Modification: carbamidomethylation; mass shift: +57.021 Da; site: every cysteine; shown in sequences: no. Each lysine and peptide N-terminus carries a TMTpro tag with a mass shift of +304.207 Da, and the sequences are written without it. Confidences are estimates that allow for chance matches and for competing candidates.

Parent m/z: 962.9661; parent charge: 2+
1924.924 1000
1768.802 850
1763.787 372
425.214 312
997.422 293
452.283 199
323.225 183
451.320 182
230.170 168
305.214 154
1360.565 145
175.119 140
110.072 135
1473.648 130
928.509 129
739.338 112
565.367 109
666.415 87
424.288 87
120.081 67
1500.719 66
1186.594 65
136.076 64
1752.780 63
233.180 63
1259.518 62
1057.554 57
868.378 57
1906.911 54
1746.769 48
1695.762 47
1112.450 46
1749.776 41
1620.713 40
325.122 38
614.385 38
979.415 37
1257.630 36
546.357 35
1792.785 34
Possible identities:
- FLTFDEEAQDYSR, 99%
Monoisotopic mass: 1923.9175 Da; Mass error: +0.1 ppm; Share of listed intensity explained: 59%; Bond coverage: 10 of 12; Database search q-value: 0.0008; Source protein: Carnitine O-palmitoyltransferase 1, muscle isoform (CPT1B, A0A9F2REA5); Residues: 418-430; Taxon: Python bivittatus; Measured neutral mass: 1923.918 Da; Termini: one end was not made by the enzyme; Stretches of unproven order: Q9-D10, Y11-S12
Identified fragments:
imm(F): 120.081
imm(Y): 136.076
y(1): 175.119
whole tag: 305.214
a(1): 424.288
y(3): 425.214
b(1): 452.283
b(2): 565.367
b(3): 666.415
y(6): 739.338
y(7): 868.378
b(5): 928.509
y(8)-H2O: 979.415
y(8): 997.422
b(6): 1057.554
y(9): 1112.450
b(7): 1186.594
b(8): 1257.630
y(10): 1259.518
y(11): 1360.565
y(12): 1473.648
b(10): 1500.719
precursor: 1924.924

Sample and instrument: Organism: Python bivittatus. Recorded for this sample: material: heart ventricle tissue; mixed: pooled feeding timepoints (TMT multiplex). Digestion protease: trypsin. The peptides were measured on Q Exactive HF-X. Charge deconvolution was applied to those fragments whose charge was readable.